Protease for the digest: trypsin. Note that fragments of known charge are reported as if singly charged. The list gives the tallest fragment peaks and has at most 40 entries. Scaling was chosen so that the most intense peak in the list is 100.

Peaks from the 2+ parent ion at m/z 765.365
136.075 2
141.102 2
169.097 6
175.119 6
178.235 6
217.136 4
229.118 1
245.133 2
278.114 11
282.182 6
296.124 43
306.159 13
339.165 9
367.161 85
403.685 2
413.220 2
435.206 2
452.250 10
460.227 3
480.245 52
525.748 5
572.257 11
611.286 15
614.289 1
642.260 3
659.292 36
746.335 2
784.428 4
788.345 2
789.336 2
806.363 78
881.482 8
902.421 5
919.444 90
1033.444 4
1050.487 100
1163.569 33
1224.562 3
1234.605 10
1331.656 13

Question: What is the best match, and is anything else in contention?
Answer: (pyro)-QSPALMLFSHEMR
ID confidence: secure

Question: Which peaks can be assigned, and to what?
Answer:
int(PA-CO) 141.102
int(PA) 169.097
y1 175.119
int(LM-CO) 217.136
int(LM) 245.133
b3-H2O 278.114
int(PAL) 282.182
b3 296.124
y2 306.159
a4 339.165
b4 367.161
y6++ 403.685
int(PALM) 413.220
y3 435.206
a5 452.250
y7++ 460.227
b5 480.245
y8++ 525.748
y4 572.257
b6 611.286
y5-NH3 642.260
y5 659.292
y6-H2O 788.345
y6-NH3 789.336
y6 806.363
y7-NH3 902.421
y7 919.444
y8 1050.487
y9 1163.569
b11 1224.562
y10 1234.605
y11 1331.656

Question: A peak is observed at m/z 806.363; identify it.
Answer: m/z 806.363: y6, the last 6 residues (FSHEMR), charge 1+.